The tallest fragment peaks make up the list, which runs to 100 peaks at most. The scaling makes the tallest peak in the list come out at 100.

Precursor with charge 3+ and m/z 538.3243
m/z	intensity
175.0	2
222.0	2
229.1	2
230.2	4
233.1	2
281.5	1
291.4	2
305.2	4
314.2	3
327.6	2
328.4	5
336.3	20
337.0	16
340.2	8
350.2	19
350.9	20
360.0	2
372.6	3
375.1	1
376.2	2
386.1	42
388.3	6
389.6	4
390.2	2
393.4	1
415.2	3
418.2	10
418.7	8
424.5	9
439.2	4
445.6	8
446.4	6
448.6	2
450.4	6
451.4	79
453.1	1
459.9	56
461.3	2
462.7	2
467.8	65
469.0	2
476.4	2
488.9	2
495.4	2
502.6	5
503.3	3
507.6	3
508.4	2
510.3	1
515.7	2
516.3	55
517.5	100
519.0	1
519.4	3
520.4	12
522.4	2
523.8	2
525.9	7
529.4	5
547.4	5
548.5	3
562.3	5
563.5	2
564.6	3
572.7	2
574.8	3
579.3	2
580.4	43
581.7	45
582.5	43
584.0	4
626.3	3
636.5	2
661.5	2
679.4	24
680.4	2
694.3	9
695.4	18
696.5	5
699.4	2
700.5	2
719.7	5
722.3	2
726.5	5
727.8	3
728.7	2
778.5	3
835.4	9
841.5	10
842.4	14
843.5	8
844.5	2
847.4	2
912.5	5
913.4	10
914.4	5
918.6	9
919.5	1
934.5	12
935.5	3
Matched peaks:
| m/z | ion |
|---|---|
| 451.4 | y1 |
| 580.4 | y2 |
| 679.4 | y3 |
| 778.5 | y4 |
| 722.3 | b4 |
| 835.4 | b5 |
| 418.2 | b5^2 |
| 934.5 | b6 |
| 467.8 | b6^2 |
| 517.5 | b7^2 |
| 581.7 | b8^2 |
| 680.4 | y3 M+1 |
| 935.5 | b6 M+1 |
Top hit: [TMTpro]-GISC[Carbamidomethyl]IVVEK[TMTpro], probability 99%
Calculated mass: 1611.9515 Da
Error: -0.3 ppm
Protein match: Isobutyryl-CoA dehydrogenase, mitochondrial (Acad8, Q9D7B6)
Position in protein: 212-220
Precursor neutral mass: 1611.951 Da

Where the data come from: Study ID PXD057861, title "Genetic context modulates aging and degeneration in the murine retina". Material from Mus musculus was analysed. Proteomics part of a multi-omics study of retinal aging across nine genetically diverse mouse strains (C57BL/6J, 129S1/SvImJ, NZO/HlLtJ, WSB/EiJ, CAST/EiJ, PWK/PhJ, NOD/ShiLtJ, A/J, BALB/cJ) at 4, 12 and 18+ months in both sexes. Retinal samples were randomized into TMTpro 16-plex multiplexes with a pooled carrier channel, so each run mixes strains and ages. The sample: material: retina; mixed conditions: nine mouse strains at 4, 12 and 18 months, both sexes, plus pooled carrier channel. Protease for the digest: trypsin. Acquisition: CID on Orbitrap Eclipse. Fragment m/z values are accurate only to about 0.5.